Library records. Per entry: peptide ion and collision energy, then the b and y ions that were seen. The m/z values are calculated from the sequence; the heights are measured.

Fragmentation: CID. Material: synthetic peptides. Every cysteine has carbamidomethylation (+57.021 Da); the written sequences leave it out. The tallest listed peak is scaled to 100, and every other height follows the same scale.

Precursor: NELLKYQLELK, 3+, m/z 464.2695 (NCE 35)
147.113 1 y1
244.093 13 b2
251.665 1 y4^2
260.197 4 y2
299.682 1 b5^2
315.695 1 y5^2
357.177 7 b3
389.239 1 y3
397.226 2 y6^2
445.243 2 b7^2
461.274 1 y7^2
470.261 1 b4
501.785 1 b8^2
502.324 2 y4
517.816 27 y8^2
566.306 2 b9^2
574.358 100 y9^2
598.356 1 b5
622.848 1 b10^2
630.382 1 y5
638.879 5 y10^2
761.419 1 b6
793.445 2 y6
889.478 1 b7
921.540 1 y7
1002.562 1 b8
1131.604 1 b9

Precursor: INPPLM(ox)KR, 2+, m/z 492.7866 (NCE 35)
175.119 2 y1
228.134 8 b2
282.170 1 y4^2
303.214 1 y2
325.187 1 b3
330.697 1 y5^2
379.223 100 y6^2
422.240 1 b4
436.245 7 y7^2
450.249 2 y3
535.324 1 b5
563.333 1 y4
660.386 6 y5
682.359 1 b6
757.439 30 y6
810.454 1 b7
871.482 1 y7

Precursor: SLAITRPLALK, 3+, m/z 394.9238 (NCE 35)
130.602 1 y2^2
147.113 1 y1
166.121 1 y3^2
201.123 47 b2
222.663 1 y4^2
260.197 1 y2
272.160 11 b3
331.234 1 y3
370.227 1 b7^2
385.245 3 b4
426.769 1 b8^2
444.318 1 y4
462.287 1 b9^2
486.292 1 b5
491.824 100 y9^2
518.829 1 b10^2
541.371 8 y5
548.366 6 y10^2
642.393 1 b6
697.472 1 y6
739.446 1 b7
798.520 1 y7
852.530 1 b8
911.604 1 y8
923.567 1 b9

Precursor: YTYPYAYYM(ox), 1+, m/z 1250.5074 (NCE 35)
428.182 1 b3
492.180 6 y3
525.234 1 b4
563.217 6 y4
688.298 3 b5
726.280 2 y5
759.335 28 b6
823.333 100 y6
922.398 35 b7
986.396 42 y7
1085.461 23 b8
1087.444 1 y8

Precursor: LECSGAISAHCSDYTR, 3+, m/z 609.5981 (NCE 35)
175.119 1 y1
220.119 1 y3^2
243.134 8 b2
276.167 1 y2
321.148 1 y5^2
401.163 1 y6^2
403.165 4 b3
439.230 4 y3
469.693 2 y7^2
490.197 4 b4
505.211 4 y8^2
548.727 7 y9^2
554.257 1 y4
593.753 1 b11^2
618.255 2 b6
637.269 1 b12^2
640.788 5 y11^2
641.289 5 y5
669.299 11 y12^2
694.782 2 b13^2
712.815 28 y13^2
731.339 1 b7
776.314 3 b14^2
792.830 100 y14^2
801.320 3 y6
818.371 1 b8
826.838 1 b15^2
857.351 9 y15^2
889.408 1 b9
938.378 1 y7
1009.416 1 y8
1026.467 1 b10
1096.448 1 y9
1209.532 1 y10
1424.622 1 y13

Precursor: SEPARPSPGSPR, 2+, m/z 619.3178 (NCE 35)
175.119 1 y1
217.082 1 b2
272.172 2 y2
300.659 1 y6^2
314.135 1 b3
319.666 1 b6^2
349.185 1 y7^2
359.204 1 y3
363.182 1 b7^2
385.172 1 b4
416.225 1 y4
427.236 3 y8^2
440.220 1 b9^2
462.754 1 y9^2
511.281 100 y10^2
513.278 5 y5
541.273 8 b5
575.802 1 y11^2
600.310 1 y6
638.326 1 b6
697.363 27 y7
725.358 2 b7
822.410 1 b8
853.464 1 y8
879.432 1 b9
924.501 1 y9
966.464 5 b10
1021.554 1 y10
1063.517 1 b11
1150.596 1 y11

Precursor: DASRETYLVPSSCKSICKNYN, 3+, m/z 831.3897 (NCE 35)
274.103 1 b3
280.127 1 b5^2
296.124 1 y2
349.650 1 y5^2
406.192 1 y6^2
410.167 1 y3
412.183 2 b7^2
430.204 1 b4
468.725 4 b8^2
513.755 2 y8^2
518.259 3 b9^2
538.262 4 y4
559.247 2 b5
593.771 1 y9^2
610.301 1 b11^2
637.287 3 y10^2
660.295 4 b6
680.803 2 y11^2
698.293 7 y5
729.329 40 y12^2
733.833 7 b13^2
811.377 4 y6
823.358 8 b7
835.405 1 y14^2
841.396 4 b15^2
898.409 15 y7
916.937 1 y15^2
936.442 43 b8
967.461 1 y16^2
977.953 2 b17^2
1026.504 3 y8
1031.982 1 y17^2
1035.510 100 b9
1042.001 21 b18^2
1099.022 5 b19^2
1132.563 1 b10
1153.549 1 y19^2
1180.554 3 b20^2
1186.534 2 y9
1219.595 2 b11
1273.566 1 y10
1306.627 2 b12
1360.598 1 y11
1457.651 11 y12
1466.658 1 b13
1556.720 1 y13
1594.753 1 b14
1669.804 1 y14
1681.785 1 b15
1794.869 1 b16

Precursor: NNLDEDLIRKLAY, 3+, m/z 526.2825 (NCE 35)
182.081 2 y1
229.093 16 b2
253.118 1 y2
342.177 12 b3
366.202 1 y3
382.245 4 y6^2
438.787 12 y7^2
457.204 1 b4
494.297 2 y4
496.300 9 y8^2
542.275 1 b9^2
560.822 21 y9^2
586.247 1 b5
618.335 72 y10^2
650.398 1 y5
674.877 100 y11^2
698.383 2 b12^2
701.274 1 b6
731.899 17 y12^2
763.482 2 y6
814.358 2 b7
876.567 1 y7
1083.543 1 b9

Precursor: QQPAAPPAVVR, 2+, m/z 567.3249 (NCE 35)
175.119 1 y1
257.124 11 b2
271.176 1 y5^2
274.187 2 y2
319.703 1 y6^2
354.177 1 b3
355.221 1 y7^2
373.256 1 y3
425.214 1 b4
439.266 48 y9^2
444.293 1 y4
496.251 4 b5
503.296 1 y10^2
541.346 2 y5
593.304 1 b6
638.398 100 y6
709.436 9 y7
761.394 1 b8
780.473 1 y8
860.462 1 b9
877.525 45 y9
959.531 1 b10
1005.584 1 y10

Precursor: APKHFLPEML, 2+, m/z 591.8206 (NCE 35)
169.097 1 b2
263.142 9 y2
291.163 1 b5^2
297.192 2 b3
392.185 1 y3
396.232 3 b7^2
434.251 2 b4
460.753 13 b8^2
489.238 67 y4
507.776 4 y8^2
526.273 100 b9^2
556.302 12 y9^2
581.319 7 b5
602.322 7 y5
694.404 73 b6
749.390 2 y6
791.456 3 b7
886.449 6 y7
920.499 12 b8
1014.544 3 y8
1051.539 3 b9
1111.597 1 y9

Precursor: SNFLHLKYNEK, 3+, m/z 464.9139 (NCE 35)
147.113 1 y1
202.082 11 b2
276.155 1 y2
277.134 1 y4^2
300.150 1 b5^2
341.182 3 y5^2
349.151 4 b3
390.198 1 y3
397.724 8 y6^2
420.740 1 b7^2
466.253 2 y7^2
522.795 25 y8^2
553.262 5 y4
559.293 1 b9^2
596.330 100 y9^2
599.294 1 b5
653.351 11 y10^2
681.357 2 y5
712.378 1 b6
794.441 1 y6
840.473 1 b7
931.500 1 y7
1117.579 1 b9

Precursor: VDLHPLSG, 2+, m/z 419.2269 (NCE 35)
163.071 24 y2
215.103 34 b2
233.126 1 b4^2
276.155 1 y3
281.653 1 b5^2
312.179 1 y6^2
328.187 4 b3
338.195 6 b6^2
369.693 1 y7^2
373.208 75 y4
381.711 100 b7^2
465.246 51 b4
510.267 9 y5
562.298 2 b5
623.351 86 y6
675.382 60 b6
738.378 36 y7
762.414 12 b7

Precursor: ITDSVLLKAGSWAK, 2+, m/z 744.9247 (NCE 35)
215.139 2 b2
218.150 3 y2
330.166 5 b3
374.211 1 y7^2
404.229 9 y3
417.198 11 b4
471.287 7 b9^2
487.295 6 y9^2
491.261 14 y4
516.266 19 b5
536.829 4 y10^2
543.314 5 b11^2
548.283 32 y5
580.345 40 y11^2
619.320 91 y6
629.350 31 b6
636.353 4 b12^2
637.859 39 y12^2
688.383 38 y13^2
747.415 3 y7
860.499 62 y8
870.529 2 b8
941.567 25 b9
973.583 100 y9
998.588 9 b10
1072.651 13 y10
1085.620 7 b11
1159.683 6 y11
1271.699 4 b12
1274.710 11 y12
1342.737 8 b13
1375.758 3 y13

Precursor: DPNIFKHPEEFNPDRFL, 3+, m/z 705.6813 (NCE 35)
213.087 2 b2
218.139 1 y3^2
279.170 1 y2
324.179 4 y5^2
327.130 8 b3
358.192 1 b6^2
381.201 1 y6^2
435.271 12 y3
440.214 11 b4
454.735 1 y7^2
475.248 2 b8^2
519.256 1 y8^2
539.769 8 b9^2
550.298 3 y4
587.282 6 b5
604.291 10 b10^2
632.304 75 y10^2
647.351 65 y5
677.825 37 b11^2
700.833 1 y11^2
715.377 1 b6
734.846 25 b12^2
761.394 21 y6
764.881 14 y12^2
783.373 7 b13^2
838.415 100 y13^2
840.886 8 b14^2
852.436 3 b7
894.957 47 y14^2
908.462 16 y7
918.937 3 b15^2
949.489 1 b8
951.979 25 y15^2
992.471 4 b16^2
1000.505 2 y16^2
1037.505 15 y8
1078.532 1 b9
1166.548 4 y9
1207.574 1 b10
1263.600 9 y10
1354.643 1 b11
1400.659 2 y11
1468.686 1 b12
1528.754 1 y12
1675.823 1 y13